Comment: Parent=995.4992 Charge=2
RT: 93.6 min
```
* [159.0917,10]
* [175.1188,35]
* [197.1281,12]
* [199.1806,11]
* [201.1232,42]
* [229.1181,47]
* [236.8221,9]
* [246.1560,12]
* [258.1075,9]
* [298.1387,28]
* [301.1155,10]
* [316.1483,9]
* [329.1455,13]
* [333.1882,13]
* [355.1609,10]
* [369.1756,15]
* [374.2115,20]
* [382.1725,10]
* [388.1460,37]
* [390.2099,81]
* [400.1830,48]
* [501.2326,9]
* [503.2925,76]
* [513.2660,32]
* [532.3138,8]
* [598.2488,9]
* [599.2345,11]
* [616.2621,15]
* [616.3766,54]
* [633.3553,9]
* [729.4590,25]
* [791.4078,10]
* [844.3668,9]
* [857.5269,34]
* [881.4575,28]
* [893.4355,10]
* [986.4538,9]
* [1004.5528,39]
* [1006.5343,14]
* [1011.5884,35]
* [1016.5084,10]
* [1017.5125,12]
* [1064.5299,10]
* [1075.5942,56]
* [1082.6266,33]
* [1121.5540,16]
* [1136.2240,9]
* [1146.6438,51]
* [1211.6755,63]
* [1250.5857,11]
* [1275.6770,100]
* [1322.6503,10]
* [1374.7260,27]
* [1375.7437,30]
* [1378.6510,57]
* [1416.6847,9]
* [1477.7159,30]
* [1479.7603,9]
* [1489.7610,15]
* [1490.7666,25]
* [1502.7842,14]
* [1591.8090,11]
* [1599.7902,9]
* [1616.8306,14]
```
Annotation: y(1) 175.1188 | a(2) 201.1232 | b(2) 229.1181 | y(2) 246.1560 | b(3)-18 298.1387 | internal-AND 301.1155 | b(3) 316.1483 | internal-NDV 329.1455 | y(3) 333.1882 | b(4)-18 369.1756 | internal-SAND 388.1460 | y(4) 390.2099 | internal-ANDV 400.1830 | b(5) 501.2326 | y(5) 503.2925 | b(6)-18 598.2488 | b(6)-17 599.2345 | b(6) 616.2621 | y(6) 616.3766 | y(7) 729.4590 | b(8) 844.3668 | y(8) 857.5269 | y(17)(2+) 881.4575 | b(10) 986.4538 | y(9) 1004.5528 | y(10)-64 1011.5884 | y(10) 1075.5942 | y(11)-64 1082.6266 | y(11) 1146.6438 | y(12)-64 1211.6755 | y(12) 1275.6770 | y(13) 1374.7260 | y(14) 1489.7610 | y(14) iso1 1490.7666
Putative peptide: DLSANDVEAAM(+15.99)QIILGSAR, probability 0.99
Formula: C82H140N24O31S
Theoretical neutral mass: 1988.9837 Da
Precursor mass error: +0.1 ppm
Explained intensity: 72%
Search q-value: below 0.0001
Protein's organism: Paracoccus denitrificans
Observed mass: 1988.984 Da
Stretches of unproven order: D1-L2, A4-N5

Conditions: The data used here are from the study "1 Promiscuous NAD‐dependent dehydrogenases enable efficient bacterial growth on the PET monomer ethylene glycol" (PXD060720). Sample organism: Paracoccus denitrificans SD1. Sample conditions: material: cells. The peptides result from digestion with trypsin. Recorded with HCD fragmentation (instrument: Orbitrap Exploris 480).